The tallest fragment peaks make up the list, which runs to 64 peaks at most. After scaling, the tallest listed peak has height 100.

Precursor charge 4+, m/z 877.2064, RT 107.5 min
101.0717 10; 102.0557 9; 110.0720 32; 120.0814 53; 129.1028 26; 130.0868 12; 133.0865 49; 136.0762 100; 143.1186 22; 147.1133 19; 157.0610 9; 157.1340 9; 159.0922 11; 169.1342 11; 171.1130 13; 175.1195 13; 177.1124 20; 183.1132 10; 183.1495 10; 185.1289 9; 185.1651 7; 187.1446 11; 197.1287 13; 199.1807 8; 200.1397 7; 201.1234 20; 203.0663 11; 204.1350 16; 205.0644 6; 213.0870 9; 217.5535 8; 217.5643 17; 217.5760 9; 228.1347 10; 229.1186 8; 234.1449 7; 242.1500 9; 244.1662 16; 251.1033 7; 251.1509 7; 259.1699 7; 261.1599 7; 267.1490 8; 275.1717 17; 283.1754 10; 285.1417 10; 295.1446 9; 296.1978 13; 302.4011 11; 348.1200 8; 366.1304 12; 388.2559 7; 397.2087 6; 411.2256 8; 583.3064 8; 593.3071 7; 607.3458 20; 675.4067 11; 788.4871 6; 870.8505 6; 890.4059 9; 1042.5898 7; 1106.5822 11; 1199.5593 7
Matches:
- EK(gg)GFDQAPVVDEAGVILGM(ox)VTLGNM(ox)LSSLLAGK (confidence 0.90)
Precursor mass error: +3.4 ppm
Matched intensity: 29%
Bonds covered: 9 of 32
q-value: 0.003
Protein: Cystathionine beta-synthase (CBS, P35520)
Residues: 440-472
Order not fixed by the main ion series: E1-A7, P8-V10, D11-L22, G23-M25, S27-L29
Identified fragments: 101.07 immonium Q; 102.06 a1; 120.08 immonium F; 129.10 y1-H2O; 130.09 y1-NH3; 147.11 y1; 204.14 y2; 228.13 AGV internal; 242.15 LAG internal; 275.17 y3; 296.20 PVV internal; 388.26 y4; 411.23 PVVD internal; 593.31 b10++; 675.41 y7; 788.49 y8; 890.41 b7; 1042.59 y11-CH4SO; 1106.58 y11

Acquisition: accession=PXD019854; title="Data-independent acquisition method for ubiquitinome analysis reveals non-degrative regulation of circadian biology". The material is from Homo sapiens. Conditions of this sample: strain: U2OS; material: cells; treatment: MG132 (proteasome inhibitor); dose: 10 µM; time: 4 h; medium: DMEM with 10% fetal bovine serum; extract: diGly (K-ε-GG) antibody enrichment; fraction: pool P1. Protease used: trypsin. The spectra come from Q Exactive, and fragmentation was by HCD.